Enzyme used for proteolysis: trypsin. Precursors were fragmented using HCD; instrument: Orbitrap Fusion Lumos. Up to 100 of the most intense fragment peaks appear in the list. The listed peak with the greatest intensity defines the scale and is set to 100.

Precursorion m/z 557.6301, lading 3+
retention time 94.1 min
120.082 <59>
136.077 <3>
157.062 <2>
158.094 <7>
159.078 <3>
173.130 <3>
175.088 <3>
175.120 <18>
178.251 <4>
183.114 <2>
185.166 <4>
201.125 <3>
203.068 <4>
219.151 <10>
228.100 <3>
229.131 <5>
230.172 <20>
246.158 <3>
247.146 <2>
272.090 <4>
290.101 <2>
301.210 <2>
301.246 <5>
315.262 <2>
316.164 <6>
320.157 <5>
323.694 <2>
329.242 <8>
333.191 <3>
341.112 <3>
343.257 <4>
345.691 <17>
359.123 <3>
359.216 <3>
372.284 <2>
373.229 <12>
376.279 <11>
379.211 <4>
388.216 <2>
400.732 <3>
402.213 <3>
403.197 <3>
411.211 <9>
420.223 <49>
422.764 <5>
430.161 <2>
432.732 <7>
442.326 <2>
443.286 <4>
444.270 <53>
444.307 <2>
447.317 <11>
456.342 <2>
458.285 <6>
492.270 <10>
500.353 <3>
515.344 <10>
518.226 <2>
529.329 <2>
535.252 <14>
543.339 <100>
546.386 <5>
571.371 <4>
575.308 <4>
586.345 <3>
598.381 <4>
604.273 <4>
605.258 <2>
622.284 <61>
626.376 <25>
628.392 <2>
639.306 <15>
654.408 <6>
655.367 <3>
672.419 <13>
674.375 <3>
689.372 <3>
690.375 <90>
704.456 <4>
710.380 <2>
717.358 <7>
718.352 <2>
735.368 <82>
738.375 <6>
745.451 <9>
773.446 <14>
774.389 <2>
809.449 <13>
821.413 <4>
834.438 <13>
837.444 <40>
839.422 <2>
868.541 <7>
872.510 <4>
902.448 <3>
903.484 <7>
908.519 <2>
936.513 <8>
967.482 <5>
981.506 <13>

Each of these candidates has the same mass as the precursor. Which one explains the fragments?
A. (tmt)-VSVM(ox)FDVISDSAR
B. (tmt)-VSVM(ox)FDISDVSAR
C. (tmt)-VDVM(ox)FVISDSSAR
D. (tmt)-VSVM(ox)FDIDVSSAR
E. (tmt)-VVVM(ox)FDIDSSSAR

The answer is C. b and y ions with a match: 7 for A, 6 for B, 15 for C, 7 for D and 8 for E.

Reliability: almost certain
Matched peaks:
  175.120 y1
  246.158 y2
  333.191 y3
  420.223 y4
  535.252 y5
  622.284 y6
  735.368 y7
  834.438 y8
  981.506 y9
  329.242 b1
  444.270 b2
  543.339 b3
  690.375 b4
  837.444 b5
  936.513 b6
  158.094 y1-NH3
  229.131 y2-NH3
  316.164 y3-NH3
  402.213 y4-H2O
  403.197 y4-NH3
  518.226 y5-NH3
  604.273 y6-H2O
  605.258 y6-NH3
  717.358 y7-H2O
  626.376 b4-CH4SO
  773.446 b5-CH4SO
  872.510 b6-CH4SO
  301.246 a1
  515.344 a3
  809.449 a5
  908.519 a6
  159.078 internal-SA
  173.130 internal-IS-CO
  183.114 internal-IS-H2O
  201.125 internal-IS
  203.068 internal-SD
  219.151 internal-FV-CO
  247.146 internal-FV
  272.090 internal-SDS-H2O
  290.101 internal-SDS
  120.082 immonium F
  230.172 cleaved tag